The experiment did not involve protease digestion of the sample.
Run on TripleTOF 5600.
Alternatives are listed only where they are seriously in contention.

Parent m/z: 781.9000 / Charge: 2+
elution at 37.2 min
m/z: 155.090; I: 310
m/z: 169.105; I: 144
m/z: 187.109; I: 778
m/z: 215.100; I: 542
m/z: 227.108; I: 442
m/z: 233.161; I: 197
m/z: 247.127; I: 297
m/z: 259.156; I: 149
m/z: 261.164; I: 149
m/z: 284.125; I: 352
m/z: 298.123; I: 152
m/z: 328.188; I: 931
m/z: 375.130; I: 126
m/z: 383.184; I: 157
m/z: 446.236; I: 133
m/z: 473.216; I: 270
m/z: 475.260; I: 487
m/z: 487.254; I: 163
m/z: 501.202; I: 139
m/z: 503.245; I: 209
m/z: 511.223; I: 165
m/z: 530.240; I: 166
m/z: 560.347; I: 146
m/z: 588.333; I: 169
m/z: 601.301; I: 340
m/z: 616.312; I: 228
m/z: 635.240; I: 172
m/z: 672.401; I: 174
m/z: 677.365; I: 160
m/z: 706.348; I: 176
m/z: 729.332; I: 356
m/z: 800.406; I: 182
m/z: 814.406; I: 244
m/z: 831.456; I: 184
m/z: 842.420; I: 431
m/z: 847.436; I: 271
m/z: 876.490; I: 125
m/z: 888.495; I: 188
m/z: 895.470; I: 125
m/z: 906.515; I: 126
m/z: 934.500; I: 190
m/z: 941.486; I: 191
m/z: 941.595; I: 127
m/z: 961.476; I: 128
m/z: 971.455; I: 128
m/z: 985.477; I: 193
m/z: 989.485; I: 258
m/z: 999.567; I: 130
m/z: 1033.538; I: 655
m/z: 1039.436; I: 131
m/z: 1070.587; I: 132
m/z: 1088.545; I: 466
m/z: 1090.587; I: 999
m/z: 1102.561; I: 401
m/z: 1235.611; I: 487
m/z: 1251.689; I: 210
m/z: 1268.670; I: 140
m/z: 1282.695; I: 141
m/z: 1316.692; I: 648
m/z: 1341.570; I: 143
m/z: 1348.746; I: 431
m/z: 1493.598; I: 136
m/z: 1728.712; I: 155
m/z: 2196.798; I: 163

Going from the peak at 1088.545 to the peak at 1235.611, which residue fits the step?
Peak-to-peak difference 147.066; matches phenylalanine (F), residue mass 147.068.

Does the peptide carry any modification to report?
No, nothing to report.

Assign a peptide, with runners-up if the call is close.
DVLFLKDCVGPEVE - 99%

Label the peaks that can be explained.
187.109: a2; 215.100: b2; 233.161: internal LF-CO; 247.127: y2; 261.164: internal LF; 284.125: internal GPE; 328.188: b3; 375.130: internal DCVG; 473.216: y4; 475.260: b4; 530.240: y5; 560.347: a5; 588.333: b5; 814.406: b7-NH3; 831.456: b7; 934.500: b8; 1033.538: b9; 1088.545: y10; 1090.587: b10; 1235.611: y11; 1316.692: b12

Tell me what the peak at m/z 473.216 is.
That's y4 at m/z 473.216, in other words the last 4 residues (PEVE), charge 1+.